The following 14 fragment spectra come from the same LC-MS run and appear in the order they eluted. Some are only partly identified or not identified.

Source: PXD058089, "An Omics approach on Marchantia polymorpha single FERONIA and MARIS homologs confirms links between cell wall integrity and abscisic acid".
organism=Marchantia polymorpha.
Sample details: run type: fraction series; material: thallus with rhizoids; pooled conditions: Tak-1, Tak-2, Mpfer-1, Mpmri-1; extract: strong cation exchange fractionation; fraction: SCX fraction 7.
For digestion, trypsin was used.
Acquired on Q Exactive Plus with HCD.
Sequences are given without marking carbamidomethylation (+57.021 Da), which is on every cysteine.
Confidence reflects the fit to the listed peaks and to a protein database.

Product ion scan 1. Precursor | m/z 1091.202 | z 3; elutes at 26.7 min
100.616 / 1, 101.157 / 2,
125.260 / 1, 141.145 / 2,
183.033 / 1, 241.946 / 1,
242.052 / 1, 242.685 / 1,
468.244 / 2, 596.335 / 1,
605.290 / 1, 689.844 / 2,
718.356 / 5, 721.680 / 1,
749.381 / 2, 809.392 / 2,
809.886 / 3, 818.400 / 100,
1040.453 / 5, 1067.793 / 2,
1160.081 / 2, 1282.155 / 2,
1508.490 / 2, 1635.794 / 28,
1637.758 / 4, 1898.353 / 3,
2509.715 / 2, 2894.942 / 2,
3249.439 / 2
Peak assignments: none
Best hit: no peptide assigned
Measured neutral mass: 3270.584 Da

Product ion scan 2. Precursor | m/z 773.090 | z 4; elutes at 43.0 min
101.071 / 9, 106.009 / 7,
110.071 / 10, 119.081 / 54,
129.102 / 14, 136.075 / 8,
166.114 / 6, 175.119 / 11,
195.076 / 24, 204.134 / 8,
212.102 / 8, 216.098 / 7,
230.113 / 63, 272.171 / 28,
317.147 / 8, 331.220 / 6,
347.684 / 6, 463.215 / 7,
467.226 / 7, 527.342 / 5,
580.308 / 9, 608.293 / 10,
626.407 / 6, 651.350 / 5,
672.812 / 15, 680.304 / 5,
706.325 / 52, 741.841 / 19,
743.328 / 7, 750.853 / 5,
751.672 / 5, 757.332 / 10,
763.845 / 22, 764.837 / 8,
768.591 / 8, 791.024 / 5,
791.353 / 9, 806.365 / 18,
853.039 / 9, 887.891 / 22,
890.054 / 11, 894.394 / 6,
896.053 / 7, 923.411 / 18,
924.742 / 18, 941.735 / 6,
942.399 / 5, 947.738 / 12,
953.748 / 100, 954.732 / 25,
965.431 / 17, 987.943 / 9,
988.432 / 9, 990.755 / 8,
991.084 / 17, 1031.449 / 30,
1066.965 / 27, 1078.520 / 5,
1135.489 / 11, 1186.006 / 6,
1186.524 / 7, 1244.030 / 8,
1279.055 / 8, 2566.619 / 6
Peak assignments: 175.119 y1, 331.220 y2, 166.114 y2(2+), 347.684 y5(2+), 706.325 y12(2+), 741.841 y13(2+), 806.365 y14(2+), 923.411 y16(2+), 987.943 y17(2+), 1031.449 y18(2+), 1066.965 y19(2+), 1135.489 y20(2+), 757.332 y20(3+), 1186.006 y21(2+), 791.024 y21(3+), 1279.055 y23(2+), 853.039 y23(3+), 924.742 y25(3+), 953.748 y26(3+), 230.113 b2, 317.147 b3, 887.891 b17(2+), 212.102 b2-H2O, 768.591 precursor-NH3(4+), 216.098 int(QS), 101.071 imm Q, 110.071 imm H, 136.075 imm Y, 791.353 y21(3+) iso1
Best hit: TQSSQADTHASEAYEAPSTSSEEYAERR via the M+1 peak (confidence 0.98)
Modified residues: none; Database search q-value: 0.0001; From protein: DEAD-box RNA helicase (AXG93_3310s1060, A0A176W0W1); Measured neutral mass: 3088.331 Da (M+1 peak)

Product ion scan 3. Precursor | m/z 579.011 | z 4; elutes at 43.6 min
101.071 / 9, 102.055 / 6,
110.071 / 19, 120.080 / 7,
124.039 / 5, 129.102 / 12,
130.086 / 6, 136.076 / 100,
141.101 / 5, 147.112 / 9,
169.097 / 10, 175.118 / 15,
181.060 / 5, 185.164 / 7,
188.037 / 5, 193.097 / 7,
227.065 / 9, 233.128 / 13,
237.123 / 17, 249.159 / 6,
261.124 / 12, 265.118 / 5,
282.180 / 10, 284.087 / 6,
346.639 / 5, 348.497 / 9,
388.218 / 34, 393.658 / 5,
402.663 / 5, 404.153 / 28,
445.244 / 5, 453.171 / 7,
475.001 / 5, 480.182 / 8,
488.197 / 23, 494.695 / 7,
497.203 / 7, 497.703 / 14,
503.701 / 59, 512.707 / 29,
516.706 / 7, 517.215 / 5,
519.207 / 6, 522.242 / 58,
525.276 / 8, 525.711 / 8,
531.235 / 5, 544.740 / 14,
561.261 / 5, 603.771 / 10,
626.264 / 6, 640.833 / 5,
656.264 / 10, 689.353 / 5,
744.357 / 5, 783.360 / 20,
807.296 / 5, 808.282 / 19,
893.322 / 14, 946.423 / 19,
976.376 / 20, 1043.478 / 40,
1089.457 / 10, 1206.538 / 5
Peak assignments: 147.112 y1, 388.218 y4, 525.276 y5, 783.360 y7, 946.423 y8, 1043.478 y9, 522.242 y9(2+), 348.497 y9(3+), 1206.538 y10, 603.771 y10(2+), 744.357 y13(2+), 497.203 b10(2+), 129.102 y1-H2O, 130.086 y1-NH3, 227.065 b2-NH3, 284.087 b3-NH3, 346.639 b7-H2O(2+), 807.296 b8-H2O, 808.282 b8-NH3, 404.153 b8-H2O(2+), 453.171 b9-NH3(2+), 976.376 b10-NH3, 488.197 b10-H2O(2+), 1089.457 b11-NH3, 544.740 b11-H2O(2+), 101.071 a1, 141.101 int(PA-CO), 169.097 int(PA), 233.128 int(YP-CO), 261.124 int(YP), 282.180 int(PAL), 445.244 int(PALY), 519.207 int(PYEE), 656.264 int(PYEEH), 102.055 imm E, 110.071 imm H, 136.076 imm Y, 497.703 b10(2+) iso1
Best hit: QN[Deamidated]GASNHDPALYPYEEHPGSK via the M+1 peak (confidence 0.90)
Modified residues: deamidation on N2; Measured neutral mass: 2312.015 Da (M+1 peak)

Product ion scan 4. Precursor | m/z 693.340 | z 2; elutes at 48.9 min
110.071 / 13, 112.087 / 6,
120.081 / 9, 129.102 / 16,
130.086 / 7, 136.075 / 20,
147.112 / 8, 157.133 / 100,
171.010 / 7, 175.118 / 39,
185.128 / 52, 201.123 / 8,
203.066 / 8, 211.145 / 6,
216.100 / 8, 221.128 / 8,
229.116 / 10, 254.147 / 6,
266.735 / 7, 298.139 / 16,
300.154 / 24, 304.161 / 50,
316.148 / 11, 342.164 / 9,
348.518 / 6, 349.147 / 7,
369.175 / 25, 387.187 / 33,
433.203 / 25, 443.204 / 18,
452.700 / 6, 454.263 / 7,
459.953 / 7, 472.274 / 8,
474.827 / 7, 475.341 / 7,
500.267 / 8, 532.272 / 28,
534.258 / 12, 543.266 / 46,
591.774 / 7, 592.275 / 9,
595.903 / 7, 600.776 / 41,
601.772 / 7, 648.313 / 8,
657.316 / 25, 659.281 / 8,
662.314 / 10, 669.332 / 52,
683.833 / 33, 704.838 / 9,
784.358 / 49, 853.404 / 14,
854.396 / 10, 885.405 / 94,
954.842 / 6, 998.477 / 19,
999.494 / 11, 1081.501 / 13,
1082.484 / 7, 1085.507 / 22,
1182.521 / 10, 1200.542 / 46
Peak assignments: 175.118 y1, 304.161 y2, 433.203 y3, 532.272 y4, 669.332 y5, 784.358 y6, 885.405 y7, 443.204 y7(2+), 998.477 y8, 1085.507 y9, 543.266 y9(2+), 1200.542 y10, 600.776 y10(2+), 657.316 y11(2+), 185.128 b2, 300.154 b3, 387.187 b4, 500.267 b5, 853.404 b8, 1081.501 b10, 534.258 y9-H2O(2+), 1182.521 y10-H2O, 591.774 y10-H2O(2+), 648.313 y11-H2O(2+), 369.175 b4-H2O, 157.133 a2, 472.274 a5, 683.833 precursor-H2O(2+), 201.123 int(SL), 203.066 int(DS), 229.116 int(LD), 298.139 int(LDS-H2O), 316.148 int(LDS), 110.071 imm H, 112.087 imm R-NH3, 592.275 y10-H2O(2+) iso1
Best hit: ALDSLTDHVEER via the M+1 peak (confidence 0.99)
Modified residues: none; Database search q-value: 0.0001; From protein: Nascent polypeptide-associated complex subunit alpha-like UBA domain-containing protein (AXG93_704s1020, A0A176VHI7); Measured neutral mass: 1384.665 Da (M+1 peak)

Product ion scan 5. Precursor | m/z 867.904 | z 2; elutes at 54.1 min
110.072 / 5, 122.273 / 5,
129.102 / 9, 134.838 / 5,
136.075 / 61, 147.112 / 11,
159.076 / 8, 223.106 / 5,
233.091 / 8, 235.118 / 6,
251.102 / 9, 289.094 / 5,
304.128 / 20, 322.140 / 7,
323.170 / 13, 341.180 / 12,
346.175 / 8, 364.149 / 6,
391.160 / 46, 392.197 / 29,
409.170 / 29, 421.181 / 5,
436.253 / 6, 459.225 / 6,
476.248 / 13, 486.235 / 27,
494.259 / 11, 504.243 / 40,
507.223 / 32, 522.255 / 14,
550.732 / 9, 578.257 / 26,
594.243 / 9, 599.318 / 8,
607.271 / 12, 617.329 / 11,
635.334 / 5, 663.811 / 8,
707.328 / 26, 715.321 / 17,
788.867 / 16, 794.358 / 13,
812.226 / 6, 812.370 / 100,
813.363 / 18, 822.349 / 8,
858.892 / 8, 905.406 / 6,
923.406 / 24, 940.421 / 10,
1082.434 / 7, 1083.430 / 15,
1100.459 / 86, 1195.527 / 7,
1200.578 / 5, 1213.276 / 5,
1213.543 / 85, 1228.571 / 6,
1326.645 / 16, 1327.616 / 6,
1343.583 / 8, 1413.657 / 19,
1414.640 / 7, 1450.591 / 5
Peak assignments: 147.112 y1, 392.197 y4, 507.223 y5, 578.257 y6, 715.321 y7, 812.370 y8, 940.421 y9, 1100.459 y10, 550.732 y10(2+), 1213.543 y11, 607.271 y11(2+), 1326.645 y12, 663.811 y12(2+), 1413.657 y13, 707.328 y13(2+), 788.867 y14(2+), 159.076 b2, 322.140 b3, 409.170 b4, 522.255 b5, 635.334 b6, 1228.571 b11, 1343.583 b12, 129.102 y1-H2O, 923.406 y9-NH3, 1083.430 y10-NH3, 304.128 b3-H2O, 391.160 b4-H2O, 504.243 b5-H2O, 617.329 b6-H2O, 905.406 b8-H2O, 494.259 a5, 1200.578 a11, 858.892 precursor-H2O(2+), 223.106 int(YS-CO), 233.091 int(YS-H2O), 235.118 int(PH), 251.102 int(YS), 289.094 int(CQ), 421.181 int(PHAN[Deamidated]), 110.072 imm H, 136.075 imm Y
Best hit: GTYSIICQPHAN[Deamidated]GGMK (confidence 0.99)
Modified residues: deamidation on N12; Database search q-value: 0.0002; Measured neutral mass: 1733.793 Da

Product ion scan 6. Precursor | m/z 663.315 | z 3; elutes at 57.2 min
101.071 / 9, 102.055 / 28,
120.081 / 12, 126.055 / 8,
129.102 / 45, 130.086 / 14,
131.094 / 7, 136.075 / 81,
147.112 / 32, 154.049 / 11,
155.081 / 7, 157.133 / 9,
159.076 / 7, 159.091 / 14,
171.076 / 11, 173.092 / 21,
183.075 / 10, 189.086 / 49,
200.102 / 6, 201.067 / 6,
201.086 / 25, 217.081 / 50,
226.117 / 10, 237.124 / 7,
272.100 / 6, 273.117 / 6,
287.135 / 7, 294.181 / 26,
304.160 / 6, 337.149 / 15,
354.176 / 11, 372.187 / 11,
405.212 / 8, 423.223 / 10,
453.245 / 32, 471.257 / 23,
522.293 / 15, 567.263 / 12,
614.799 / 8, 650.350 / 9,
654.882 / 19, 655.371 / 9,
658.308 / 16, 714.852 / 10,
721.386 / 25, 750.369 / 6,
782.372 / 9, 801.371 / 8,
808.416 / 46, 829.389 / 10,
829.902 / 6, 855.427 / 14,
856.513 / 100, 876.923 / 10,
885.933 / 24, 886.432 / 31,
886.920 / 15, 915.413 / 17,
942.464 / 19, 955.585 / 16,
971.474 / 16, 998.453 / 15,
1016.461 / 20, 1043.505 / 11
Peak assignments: 147.112 y1, 294.181 y2, 423.223 y3, 522.293 y4, 650.350 y5, 721.386 y6, 808.416 y7, 971.474 y8, 658.308 y12(2+), 829.389 y15(2+), 885.933 y16(2+), 217.081 b2, 801.371 b7, 915.413 b9, 1016.461 b10, 129.102 y1-H2O, 130.086 y1-NH3, 405.212 y3-H2O, 876.923 y16-H2O(2+), 998.453 b10-H2O, 189.086 a2, 159.076 int(GT), 200.102 int(AQ), 287.135 int(SAQ), 101.071 imm Q, 102.055 imm E, 120.081 imm F, 136.075 imm Y, 886.432 y16(2+) iso1
Best hit: SELGREEGGTYSAQVEFK via the M+1 peak (confidence 0.90)
Modified residues: none; Measured neutral mass: 1986.923 Da (M+1 peak)

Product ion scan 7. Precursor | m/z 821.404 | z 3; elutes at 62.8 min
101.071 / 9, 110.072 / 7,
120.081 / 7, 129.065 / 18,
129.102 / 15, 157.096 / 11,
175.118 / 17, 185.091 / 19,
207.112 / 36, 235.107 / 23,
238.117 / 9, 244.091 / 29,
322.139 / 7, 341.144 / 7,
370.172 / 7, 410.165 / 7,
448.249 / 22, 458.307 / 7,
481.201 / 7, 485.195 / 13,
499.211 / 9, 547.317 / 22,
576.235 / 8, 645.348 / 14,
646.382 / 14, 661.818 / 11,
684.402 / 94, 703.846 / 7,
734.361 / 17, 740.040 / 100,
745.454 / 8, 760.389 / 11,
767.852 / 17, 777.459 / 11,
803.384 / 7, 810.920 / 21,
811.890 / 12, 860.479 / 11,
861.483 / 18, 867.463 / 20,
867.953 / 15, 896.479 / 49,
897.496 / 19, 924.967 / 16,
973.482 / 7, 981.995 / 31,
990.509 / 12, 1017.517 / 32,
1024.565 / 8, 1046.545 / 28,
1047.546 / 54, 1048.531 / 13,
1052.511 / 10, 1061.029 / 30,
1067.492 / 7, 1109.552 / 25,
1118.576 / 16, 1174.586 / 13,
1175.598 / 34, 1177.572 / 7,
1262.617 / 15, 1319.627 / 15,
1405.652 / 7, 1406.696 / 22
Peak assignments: 175.118 y1, 458.307 y4, 684.402 y6, 896.479 y8, 1024.565 y9, 645.348 y11(2+), 760.389 y13(2+), 810.920 y14(2+), 867.463 y15(2+), 924.967 y16(2+), 981.995 y17(2+), 1017.517 y18(2+), 1061.029 y19(2+), 1109.552 y20(2+), 740.040 y20(3+), 129.065 b2, 244.091 b3, 341.144 b4, 499.211 b6, 973.482 y17-NH3(2+), 1052.511 y19-NH3(2+), 410.165 b5-H2O, 481.201 b6-H2O, 101.071 a2, 157.096 int(PS-CO), 185.091 int(PS), 370.172 int(PSAN), 485.195 int(PSAND), 110.072 imm H
Best hit: AGDPSANDLTTEHQKPDPEGLLR via the M+1 peak (confidence 0.99)
Modified residues: none; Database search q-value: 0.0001; Measured neutral mass: 2461.190 Da (M+1 peak)

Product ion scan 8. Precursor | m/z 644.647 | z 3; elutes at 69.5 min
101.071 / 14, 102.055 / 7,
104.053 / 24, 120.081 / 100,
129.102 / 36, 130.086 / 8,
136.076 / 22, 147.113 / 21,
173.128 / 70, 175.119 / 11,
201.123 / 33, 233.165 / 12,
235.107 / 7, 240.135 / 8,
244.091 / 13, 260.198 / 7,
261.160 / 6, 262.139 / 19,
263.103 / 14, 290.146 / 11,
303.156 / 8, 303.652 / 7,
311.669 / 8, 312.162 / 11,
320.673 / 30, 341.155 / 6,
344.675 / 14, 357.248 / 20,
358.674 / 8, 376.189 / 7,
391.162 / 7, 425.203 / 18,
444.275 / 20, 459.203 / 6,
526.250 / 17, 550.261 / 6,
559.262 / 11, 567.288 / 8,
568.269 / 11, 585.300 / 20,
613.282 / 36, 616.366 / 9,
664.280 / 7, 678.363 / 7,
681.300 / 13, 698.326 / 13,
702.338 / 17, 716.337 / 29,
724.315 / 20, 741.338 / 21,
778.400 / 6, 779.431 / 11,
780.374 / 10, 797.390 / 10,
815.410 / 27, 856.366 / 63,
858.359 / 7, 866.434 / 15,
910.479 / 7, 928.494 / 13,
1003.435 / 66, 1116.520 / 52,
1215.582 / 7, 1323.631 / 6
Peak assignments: 147.113 y1, 262.139 y2, 425.203 y3, 526.250 y4, 613.282 y5, 741.338 y6, 856.366 y7, 1003.435 y8, 1116.520 y9, 1215.582 y10, 585.300 b5, 716.337 b6, 358.674 b6(2+), 815.410 b7, 928.494 b8, 129.102 y1-H2O, 130.086 y1-NH3, 724.315 y6-NH3, 240.135 b2-H2O, 567.288 b5-H2O, 568.269 b5-NH3, 698.326 b6-H2O, 797.390 b7-H2O, 910.479 b8-H2O, 102.055 a1, 233.165 int(LF-CO), 235.107 int(FD-CO), 244.091 int(DQ), 261.160 int(LF), 263.103 int(FD), 376.189 int(LFD), 391.162 int(FDQ), 459.203 int(VNNM), 101.071 imm Q, 104.053 imm M, 120.081 imm F, 136.076 imm Y
Best hit: EKVNNMVLFDQSTYDK via the M+1 peak (confidence 0.99)
Modified residues: none; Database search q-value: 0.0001; Measured neutral mass: 1930.919 Da (M+1 peak)

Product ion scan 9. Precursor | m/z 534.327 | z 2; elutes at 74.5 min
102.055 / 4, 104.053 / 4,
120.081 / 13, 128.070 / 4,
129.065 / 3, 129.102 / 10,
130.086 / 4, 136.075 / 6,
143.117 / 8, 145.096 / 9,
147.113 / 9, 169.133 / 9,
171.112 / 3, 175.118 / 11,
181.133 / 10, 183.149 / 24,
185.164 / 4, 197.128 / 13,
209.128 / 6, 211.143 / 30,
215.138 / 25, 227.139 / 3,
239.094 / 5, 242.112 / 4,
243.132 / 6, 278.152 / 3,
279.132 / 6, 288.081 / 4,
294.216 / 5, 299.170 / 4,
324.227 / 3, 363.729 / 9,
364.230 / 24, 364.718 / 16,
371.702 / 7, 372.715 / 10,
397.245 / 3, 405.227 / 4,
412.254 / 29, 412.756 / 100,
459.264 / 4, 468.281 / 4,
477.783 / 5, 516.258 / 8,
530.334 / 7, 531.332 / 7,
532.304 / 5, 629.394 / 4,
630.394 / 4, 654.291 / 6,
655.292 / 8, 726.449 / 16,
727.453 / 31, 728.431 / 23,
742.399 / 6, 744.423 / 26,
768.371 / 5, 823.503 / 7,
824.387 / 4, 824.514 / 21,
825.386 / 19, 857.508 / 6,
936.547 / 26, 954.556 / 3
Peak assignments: 147.113 y1, 532.304 y5, 744.423 y7, 372.715 y7(2+), 857.508 y8, 954.556 y9, 477.783 y9(2+), 211.143 b2, 324.227 b3, 129.102 y1-H2O, 130.086 y1-NH3, 936.547 y9-H2O, 183.149 a2, 299.170 int(LAN)
Best hit: IPLP[Oxidation]VSLANK (confidence 0.70)
Measured neutral mass: 1066.639 Da

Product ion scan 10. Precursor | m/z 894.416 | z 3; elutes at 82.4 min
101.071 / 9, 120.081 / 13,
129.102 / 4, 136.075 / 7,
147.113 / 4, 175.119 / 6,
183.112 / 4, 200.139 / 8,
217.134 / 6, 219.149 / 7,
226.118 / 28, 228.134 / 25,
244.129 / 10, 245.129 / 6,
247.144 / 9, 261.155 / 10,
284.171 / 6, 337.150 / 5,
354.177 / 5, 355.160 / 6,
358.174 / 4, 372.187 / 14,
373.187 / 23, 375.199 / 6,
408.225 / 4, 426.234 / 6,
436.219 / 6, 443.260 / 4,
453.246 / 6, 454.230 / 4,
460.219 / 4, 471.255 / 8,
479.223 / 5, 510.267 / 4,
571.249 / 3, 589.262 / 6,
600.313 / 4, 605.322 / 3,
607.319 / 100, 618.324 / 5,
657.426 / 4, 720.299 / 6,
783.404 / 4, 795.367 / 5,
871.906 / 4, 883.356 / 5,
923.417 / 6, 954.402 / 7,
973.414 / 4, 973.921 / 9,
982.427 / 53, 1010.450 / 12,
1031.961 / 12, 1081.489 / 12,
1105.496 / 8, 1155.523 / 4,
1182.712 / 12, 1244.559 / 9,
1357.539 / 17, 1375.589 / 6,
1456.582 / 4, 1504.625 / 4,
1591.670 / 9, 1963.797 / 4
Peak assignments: 147.113 y1, 284.171 y2, 510.267 y4, 607.319 y5, 923.417 y8, 1010.450 y9, 1081.489 y10, 1244.559 y11, 1375.589 y12, 1504.625 y13, 1591.670 y14, 982.427 y17(2+), 1031.961 y18(2+), 1105.496 y19(2+), 244.129 b3, 372.187 b4, 471.255 b5, 618.324 b6, 129.102 y1-H2O, 973.414 y17-H2O(2+), 973.921 y17-NH3(2+), 226.118 b3-H2O, 354.177 b4-H2O, 355.160 b4-NH3, 453.246 b5-H2O, 454.230 b5-NH3, 600.313 b6-H2O, 443.260 a5, 200.139 int(VQ-CO), 217.134 int(PF-CO), 219.149 int(VF-CO), 228.134 int(VQ), 245.129 int(PF), 247.144 int(VF), 373.187 int(PFQ), 375.199 int(QVF), 460.219 int(PFQS), 589.262 int(PFQSE), 720.299 int(PFQSEM), 101.071 imm Q, 120.081 imm F, 136.075 imm Y
Best hit: GSVQVFVPFQSEMYASSNDPPEHK via the M+1 peak (confidence 0.99)
Modified residues: none; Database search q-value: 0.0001; From protein: Ubiquitin-activating enzyme E1 C-terminal domain-containing protein (AXG93_2036s1040, A0A176VYH8); Measured neutral mass: 2680.226 Da (M+1 peak)

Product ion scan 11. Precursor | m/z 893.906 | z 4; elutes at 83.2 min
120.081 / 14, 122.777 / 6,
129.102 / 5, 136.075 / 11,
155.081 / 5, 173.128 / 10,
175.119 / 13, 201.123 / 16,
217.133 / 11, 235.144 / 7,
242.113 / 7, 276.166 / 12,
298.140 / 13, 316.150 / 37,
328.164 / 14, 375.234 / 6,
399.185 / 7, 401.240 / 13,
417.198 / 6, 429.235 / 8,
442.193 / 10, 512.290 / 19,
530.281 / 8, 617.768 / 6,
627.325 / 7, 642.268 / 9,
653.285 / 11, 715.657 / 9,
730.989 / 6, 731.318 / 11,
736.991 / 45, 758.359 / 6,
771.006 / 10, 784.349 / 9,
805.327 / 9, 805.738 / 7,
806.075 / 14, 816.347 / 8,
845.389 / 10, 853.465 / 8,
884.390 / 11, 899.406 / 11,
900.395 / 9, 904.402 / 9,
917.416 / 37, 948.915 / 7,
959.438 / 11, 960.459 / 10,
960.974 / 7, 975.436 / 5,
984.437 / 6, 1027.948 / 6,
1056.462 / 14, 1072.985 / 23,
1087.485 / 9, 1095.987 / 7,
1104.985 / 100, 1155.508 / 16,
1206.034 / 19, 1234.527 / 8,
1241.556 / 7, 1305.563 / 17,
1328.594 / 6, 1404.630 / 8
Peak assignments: 175.119 y1, 276.166 y2, 375.234 y3, 512.290 y4, 627.325 y5, 758.359 y6, 845.389 y7, 959.438 y8, 1087.485 y9, 1234.527 y10, 617.768 y10(2+), 1305.563 y11, 653.285 y11(2+), 1404.630 y12, 784.349 y13(2+), 884.390 y15(2+), 948.915 y16(2+), 984.437 y17(2+), 1027.948 y18(2+), 1056.462 y19(2+), 1104.985 y20(2+), 736.991 y20(3+), 1155.508 y21(2+), 1206.034 y22(2+), 201.123 b2, 316.150 b3, 429.235 b4, 530.281 b5, 917.416 b9, 1072.985 y20-CH4SO(2+), 1095.987 y20-H2O(2+), 298.140 b3-H2O, 899.406 b9-H2O, 900.395 b9-NH3, 173.128 a2, 401.240 a4, 155.081 int(PG), 242.113 int(PGS), 417.198 int(SDLT), 442.193 int(PGSAE), 120.081 imm F, 136.075 imm Y
Best hit: LSDLTGTDNPFTTPGSAEAEYVAM[Oxidation]QNSMDHVTR via the M+1 peak (confidence 0.99)
Modified residues: oxidation on M24; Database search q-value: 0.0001; From protein: Uncharacterized protein (AXG93_2587s1150, A0A176WQK5); Measured neutral mass: 3571.595 Da (M+1 peak)

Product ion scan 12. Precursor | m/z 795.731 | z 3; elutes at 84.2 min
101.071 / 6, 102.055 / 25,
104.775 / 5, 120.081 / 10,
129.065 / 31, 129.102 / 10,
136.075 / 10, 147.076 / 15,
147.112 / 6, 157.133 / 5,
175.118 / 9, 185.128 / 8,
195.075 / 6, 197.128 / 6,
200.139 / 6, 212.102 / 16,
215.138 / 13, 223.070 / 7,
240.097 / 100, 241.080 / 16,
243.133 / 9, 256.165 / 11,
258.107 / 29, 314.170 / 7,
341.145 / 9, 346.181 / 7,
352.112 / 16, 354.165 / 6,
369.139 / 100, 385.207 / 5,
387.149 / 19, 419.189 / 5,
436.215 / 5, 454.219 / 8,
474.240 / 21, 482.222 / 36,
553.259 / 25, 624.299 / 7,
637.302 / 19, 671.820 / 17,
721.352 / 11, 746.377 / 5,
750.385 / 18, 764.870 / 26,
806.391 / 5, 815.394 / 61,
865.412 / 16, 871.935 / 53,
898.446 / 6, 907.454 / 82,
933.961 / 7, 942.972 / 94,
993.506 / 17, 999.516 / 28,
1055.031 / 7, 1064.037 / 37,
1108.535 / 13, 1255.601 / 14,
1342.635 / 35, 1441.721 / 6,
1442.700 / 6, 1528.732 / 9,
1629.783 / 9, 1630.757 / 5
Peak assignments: 175.118 y1, 346.181 y3, 474.240 y5, 637.302 y6, 750.385 y7, 865.412 y8, 993.506 y9, 1108.535 y10, 1255.601 y11, 1342.635 y12, 671.820 y12(2+), 721.352 y13(2+), 1528.732 y14, 764.870 y14(2+), 1629.783 y15, 815.394 y15(2+), 871.935 y16(2+), 907.454 y17(2+), 942.972 y18(2+), 999.516 y19(2+), 1064.037 y20(2+), 258.107 b2, 387.149 b3, 806.391 y15-H2O(2+), 898.446 y17-H2O(2+), 933.961 y18-H2O(2+), 1055.031 y20-H2O(2+), 240.097 b2-H2O, 241.080 b2-NH3, 369.139 b3-H2O, 482.222 b4-H2O, 553.259 b5-H2O, 624.299 b6-H2O, 102.055 a1, 129.065 int(GA), 157.133 int(LA-CO), 185.128 int(LA), 197.128 int(LT-H2O), 215.138 int(LT), 243.133 int(EL), 256.165 int(LAA), 314.170 int(ELA), 385.207 int(ELAA), 101.071 imm Q, 120.081 imm F, 136.075 imm Y
Best hit: EQELAALTSVSFDKDLYGAGNR via the M+1 peak (confidence 0.99)
Modified residues: none; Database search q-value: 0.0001; Measured neutral mass: 2384.171 Da (M+1 peak)

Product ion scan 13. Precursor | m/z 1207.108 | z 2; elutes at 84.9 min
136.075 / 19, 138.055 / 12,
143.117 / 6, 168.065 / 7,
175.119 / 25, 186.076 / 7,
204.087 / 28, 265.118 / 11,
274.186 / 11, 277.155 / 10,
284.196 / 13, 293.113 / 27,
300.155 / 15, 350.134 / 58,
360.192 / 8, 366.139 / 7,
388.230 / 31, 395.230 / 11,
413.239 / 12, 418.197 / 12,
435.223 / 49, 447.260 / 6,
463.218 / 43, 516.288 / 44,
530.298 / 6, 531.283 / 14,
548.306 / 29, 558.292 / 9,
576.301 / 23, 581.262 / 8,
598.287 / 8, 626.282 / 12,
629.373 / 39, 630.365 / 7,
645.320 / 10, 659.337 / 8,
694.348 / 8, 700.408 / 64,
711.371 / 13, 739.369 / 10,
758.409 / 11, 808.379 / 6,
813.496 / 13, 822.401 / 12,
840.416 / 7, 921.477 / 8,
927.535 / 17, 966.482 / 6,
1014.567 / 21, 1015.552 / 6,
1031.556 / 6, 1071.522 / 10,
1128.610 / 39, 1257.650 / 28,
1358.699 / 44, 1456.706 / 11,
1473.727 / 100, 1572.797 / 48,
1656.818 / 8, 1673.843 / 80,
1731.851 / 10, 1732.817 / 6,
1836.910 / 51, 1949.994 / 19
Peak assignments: 175.119 y1, 274.186 y2, 388.230 y3, 516.288 y4, 629.373 y5, 700.408 y6, 813.496 y7, 927.535 y8, 1014.567 y9, 1128.610 y10, 1257.650 y11, 1358.699 y12, 1473.727 y13, 1572.797 y14, 1673.843 y15, 1836.910 y16, 1949.994 y17, 293.113 b2, 350.134 b3, 463.218 b4, 576.301 b5, 739.369 b6, 840.416 b7, 1456.706 y13-NH3, 1656.818 y15-NH3, 558.292 b5-H2O, 822.401 b7-H2O, 921.477 b8-H2O, 265.118 a2, 435.223 a4, 548.306 a5, 711.371 a6, 277.155 int(LY), 284.196 int(GIL), 300.155 int(EGI), 413.239 int(EGIL), 447.260 int(GILY), 136.075 imm Y
Best hit: YEGILYTVDTENSNIALQNVR via the M+1 peak (confidence 0.99)
Modified residues: none; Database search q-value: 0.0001; Measured neutral mass: 2412.201 Da (M+1 peak)

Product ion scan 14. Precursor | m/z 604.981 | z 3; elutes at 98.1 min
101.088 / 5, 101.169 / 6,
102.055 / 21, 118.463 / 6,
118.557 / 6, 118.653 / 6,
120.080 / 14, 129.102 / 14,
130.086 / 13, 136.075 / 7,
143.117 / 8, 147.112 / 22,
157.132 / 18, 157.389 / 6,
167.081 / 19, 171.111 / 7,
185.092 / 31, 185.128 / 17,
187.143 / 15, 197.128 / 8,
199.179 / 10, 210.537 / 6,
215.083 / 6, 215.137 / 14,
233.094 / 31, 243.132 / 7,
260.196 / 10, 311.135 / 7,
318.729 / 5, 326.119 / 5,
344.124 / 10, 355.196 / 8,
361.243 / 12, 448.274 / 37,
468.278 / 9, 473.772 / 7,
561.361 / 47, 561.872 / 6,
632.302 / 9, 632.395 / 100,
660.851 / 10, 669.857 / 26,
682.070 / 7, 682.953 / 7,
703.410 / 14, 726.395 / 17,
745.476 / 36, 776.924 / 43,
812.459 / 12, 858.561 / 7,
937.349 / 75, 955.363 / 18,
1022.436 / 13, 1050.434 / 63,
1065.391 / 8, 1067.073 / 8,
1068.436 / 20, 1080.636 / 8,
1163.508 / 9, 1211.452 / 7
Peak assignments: 147.112 y1, 260.196 y2, 361.243 y3, 448.274 y4, 561.361 y5, 632.395 y6, 745.476 y7, 858.561 y8, 1080.636 y10, 669.857 y12(2+), 726.395 y13(2+), 776.924 y14(2+), 955.363 b8, 1068.436 b9, 129.102 y1-H2O, 130.086 y1-NH3, 660.851 y12-H2O(2+), 344.124 b3-H2O, 937.349 b8-H2O, 1050.434 b9-H2O, 1163.508 b10-H2O, 102.055 a1, 233.094 a2, 157.132 int(LA-CO), 185.128 int(LA), 187.143 int(TL-CO), 197.128 int(TL-H2O), 215.137 int(TL), 243.132 int(LE)
Best hit: EMTLEEAELLALSTLK with a sodium ion in place of a proton (+21.982 Da); the site is not settled (confidence 0.90)
Measured neutral mass: 1811.921 Da